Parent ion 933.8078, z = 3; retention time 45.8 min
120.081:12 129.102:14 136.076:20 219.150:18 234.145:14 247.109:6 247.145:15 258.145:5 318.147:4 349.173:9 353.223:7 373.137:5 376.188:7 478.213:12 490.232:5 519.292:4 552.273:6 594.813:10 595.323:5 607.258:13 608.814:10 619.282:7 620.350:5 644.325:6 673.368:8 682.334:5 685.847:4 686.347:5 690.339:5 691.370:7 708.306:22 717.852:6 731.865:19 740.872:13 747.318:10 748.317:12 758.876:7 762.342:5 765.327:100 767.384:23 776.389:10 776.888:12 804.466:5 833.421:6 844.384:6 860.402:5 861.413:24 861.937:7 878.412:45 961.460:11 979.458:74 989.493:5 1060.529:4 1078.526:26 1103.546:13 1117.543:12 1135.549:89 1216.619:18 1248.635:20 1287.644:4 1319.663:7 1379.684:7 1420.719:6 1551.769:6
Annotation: {"Imm-F": 120.081, "y1-H2O": 129.102, "Imm-Y": 136.076, "a2": 219.150, "y2": 234.145, "b2": 247.145, "int. GVT": 258.145, "y3": 349.173, "int. ENE": 373.137, "b3": 376.188, "y4": 478.213, "b4": 490.232, "int. KNIY": 519.292, "b9²⁺": 552.273, "y5": 607.258, "b10²⁺": 608.814, "b11²⁺": 690.339, "y6": 708.306, "b12-H2O²⁺": 731.865, "b12²⁺": 740.872, "y7-H2O": 747.318, "b6": 748.317, "y7": 765.327, "b13-H2O²⁺": 767.384, "b13²⁺": 776.389, "b13²⁺ iso1": 776.888, "y8-H2O": 860.402, "y8": 878.412, "y9": 979.458, "b8": 989.493, "y10-H2O": 1060.529, "y10": 1078.526, "b9": 1103.546, "y11-H2O": 1117.543, "y11": 1135.549, "b10": 1216.619, "y12": 1248.635, "y13": 1319.663, "b11": 1379.684, "y14": 1420.719, "b13": 1551.769}
Possible peptides:
* VFENEEIKNIYTALGVTIGTEEDSK, near certain
Chemical formula: C123H195N29O45
Mass error: +5.5 ppm
Explained intensity: 82%
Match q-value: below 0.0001
Source protein: DNA gyrase subunit B (gyrB, F0RGC0)
Location: 471-495
Neutral mass: 2798.402 Da

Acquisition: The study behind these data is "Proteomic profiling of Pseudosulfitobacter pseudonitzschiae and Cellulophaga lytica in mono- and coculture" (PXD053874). Species in the dataset: Cellulophaga lytica and Pseudosulfitobacter pseudonitzschiae. Sample details: material: cells from agar colonies; medium: RMAR agar (1.2% agar). For digestion, trypsin was used. Run on Orbitrap Exploris 480, fragmented with HCD.